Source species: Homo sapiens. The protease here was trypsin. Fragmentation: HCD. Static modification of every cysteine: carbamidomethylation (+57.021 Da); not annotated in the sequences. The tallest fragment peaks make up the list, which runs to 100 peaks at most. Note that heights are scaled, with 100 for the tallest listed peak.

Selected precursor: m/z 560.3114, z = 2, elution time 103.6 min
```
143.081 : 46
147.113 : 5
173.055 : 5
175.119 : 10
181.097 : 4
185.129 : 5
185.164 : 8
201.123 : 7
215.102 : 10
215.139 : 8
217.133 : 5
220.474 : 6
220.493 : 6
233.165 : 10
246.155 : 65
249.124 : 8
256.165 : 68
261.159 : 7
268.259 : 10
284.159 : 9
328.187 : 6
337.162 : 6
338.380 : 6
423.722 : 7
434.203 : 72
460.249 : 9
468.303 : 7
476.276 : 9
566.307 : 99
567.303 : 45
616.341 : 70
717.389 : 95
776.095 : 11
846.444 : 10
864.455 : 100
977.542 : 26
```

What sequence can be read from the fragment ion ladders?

The precursor, m/z 560.3114 with charge state 2+, has neutral mass 1118.608 Da.

y-ion ladder, read starting at the C-terminus, from H2O plus a proton (19.018):
y1 175.119: +156.101 = R
y2 246.155: +71.036 = A
y4 460.249: +214.094 = maybe D + V; order not shown
y ion 616.341: +156.092 = maybe R, or G + V; order not shown
y ion 717.389: +101.048 = T
y ion 864.455: +147.066 = F
y ion 977.542: +113.087 = L/I
Final y -> MH+: 142.07 = possibly A + A

b ions read from the N-terminal end; the starting point is a proton (1.007):
b ion 143.081: +142.074 = possibly A + A
b ion 256.165: +113.084 = L/I

These steps get as far as [142.074 Da]LFT[156.092 Da][214.094 Da]AR, leaving the gaps open. Leu and Ile weigh the same, so both are written L.

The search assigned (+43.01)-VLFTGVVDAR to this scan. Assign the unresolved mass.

Gap 142.074 -> (+43.01)-V (142.074)
Gap 156.092 -> GV (156.090)
Gap 214.094 -> VD (214.095)
Whole peptide: calculated 1118.608 Da, measured 1118.608.

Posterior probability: 99%
Matched peaks: 143.08 [b1], 175.12 [y1], 215.10 [int. VD], 233.17 [int. LF-CO], 246.16 [y2], 249.12 [int. FT], 256.17 [b2], 261.16 [int. LF], 423.72 [y8-H2O^2], 460.25 [y4], 616.34 [y6], 717.39 [y7], 846.44 [y8-H2O], 864.46 [y8], 977.54 [y9]